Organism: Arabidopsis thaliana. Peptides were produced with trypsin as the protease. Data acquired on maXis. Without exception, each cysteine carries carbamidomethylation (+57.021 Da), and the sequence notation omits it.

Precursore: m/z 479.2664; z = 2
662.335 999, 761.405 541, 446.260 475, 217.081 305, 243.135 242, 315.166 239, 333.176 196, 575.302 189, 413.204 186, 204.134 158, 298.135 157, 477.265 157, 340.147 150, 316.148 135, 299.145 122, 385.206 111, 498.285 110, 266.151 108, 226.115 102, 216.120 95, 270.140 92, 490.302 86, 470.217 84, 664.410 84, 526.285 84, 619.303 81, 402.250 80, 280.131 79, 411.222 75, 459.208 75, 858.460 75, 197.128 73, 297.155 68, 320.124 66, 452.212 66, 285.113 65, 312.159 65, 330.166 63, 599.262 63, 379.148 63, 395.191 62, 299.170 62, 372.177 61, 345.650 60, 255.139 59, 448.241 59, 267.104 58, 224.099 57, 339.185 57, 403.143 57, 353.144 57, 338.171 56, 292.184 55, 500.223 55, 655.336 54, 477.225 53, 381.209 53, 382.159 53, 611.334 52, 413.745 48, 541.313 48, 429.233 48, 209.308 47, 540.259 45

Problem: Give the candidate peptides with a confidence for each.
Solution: VPVSELEGK
Match confidence: 99%
Lower-ranked matches: none close

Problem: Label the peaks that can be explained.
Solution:
* 662.335 = y6
* 761.405 = y7
* 446.260 = y4
* 217.081 = int(SE)
* 243.135 = int(EL)
* 315.166 = y3-H2O
* 333.176 = y3
* 575.302 = y5
* 413.204 = int(PVSE)
* 204.134 = y2
* 316.148 = y3-NH3
* 526.285 = int(PVSEL)
* 459.208 = int(SELE)
* 858.460 = y8
* 197.128 = b2
* 330.166 = int(SEL)
* 372.177 = int(ELE)
* 381.209 = y7++
* 429.233 = y4-NH3

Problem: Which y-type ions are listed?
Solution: y2, y3, y4, y5, y6, y7 and y8.

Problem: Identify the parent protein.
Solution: Probable nucleoredoxin 1 (At1g60420, O80763), residues 196 to 204; the same sequence is also encoded elsewhere (other genes: 2).

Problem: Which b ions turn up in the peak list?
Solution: b2.

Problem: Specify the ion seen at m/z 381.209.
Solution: Peak m/z 381.209 -> y7++: the last 7 residues (VSELEGK), charge 2+.